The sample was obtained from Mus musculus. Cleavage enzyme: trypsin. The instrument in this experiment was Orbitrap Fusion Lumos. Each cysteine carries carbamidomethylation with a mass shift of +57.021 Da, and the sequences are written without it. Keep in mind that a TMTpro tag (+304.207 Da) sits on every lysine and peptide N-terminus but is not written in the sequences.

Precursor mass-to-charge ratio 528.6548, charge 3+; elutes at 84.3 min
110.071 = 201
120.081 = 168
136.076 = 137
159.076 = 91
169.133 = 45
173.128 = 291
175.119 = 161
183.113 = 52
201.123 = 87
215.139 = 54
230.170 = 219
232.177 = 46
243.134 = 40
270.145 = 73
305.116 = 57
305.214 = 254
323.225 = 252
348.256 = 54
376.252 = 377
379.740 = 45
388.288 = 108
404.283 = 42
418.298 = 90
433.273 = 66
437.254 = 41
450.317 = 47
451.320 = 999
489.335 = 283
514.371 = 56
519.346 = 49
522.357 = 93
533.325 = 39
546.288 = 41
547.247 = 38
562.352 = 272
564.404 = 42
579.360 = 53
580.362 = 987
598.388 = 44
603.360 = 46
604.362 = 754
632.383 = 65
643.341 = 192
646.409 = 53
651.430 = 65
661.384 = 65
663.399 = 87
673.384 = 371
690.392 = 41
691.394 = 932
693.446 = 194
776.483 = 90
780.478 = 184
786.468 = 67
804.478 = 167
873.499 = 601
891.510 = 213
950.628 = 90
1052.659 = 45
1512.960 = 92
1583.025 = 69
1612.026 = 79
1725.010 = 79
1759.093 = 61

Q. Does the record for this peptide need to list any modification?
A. No, nothing to report.

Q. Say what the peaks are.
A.
| m/z | ion |
|---|---|
| 173.128 | internal SL-CO |
| 183.113 | internal SL-H2O |
| 201.123 | internal SL |
| 215.139 | internal IE-CO |
| 243.134 | internal IE |
| 305.214 | intact tag |
| 348.256 | a1 |
| 376.252 | b1 |
| 451.320 | y1 |
| 489.335 | b2 |
| 562.352 | y2-H2O |
| 580.362 | y2 |
| 604.362 | b3 |
| 663.399 | a4 |
| 673.384 | b4-H2O |
| 691.394 | b4 |
| 693.446 | y3 |
| 776.483 | a5 |
| 780.478 | y4 |
| 786.468 | b5-H2O |
| 804.478 | b5 |
| 873.499 | b6-H2O |
| 891.510 | b6 |

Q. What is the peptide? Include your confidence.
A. AIDSLSIEK
Reliability: very high, 99%
Runners-up: -

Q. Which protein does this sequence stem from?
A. Sarcosine dehydrogenase, mitochondrial (Sardh, Q99LB7), residues 768 to 776.

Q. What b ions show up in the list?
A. b1, b2, b3, b4, b5 and b6.

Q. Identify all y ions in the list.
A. y1, y2, y3 and y4.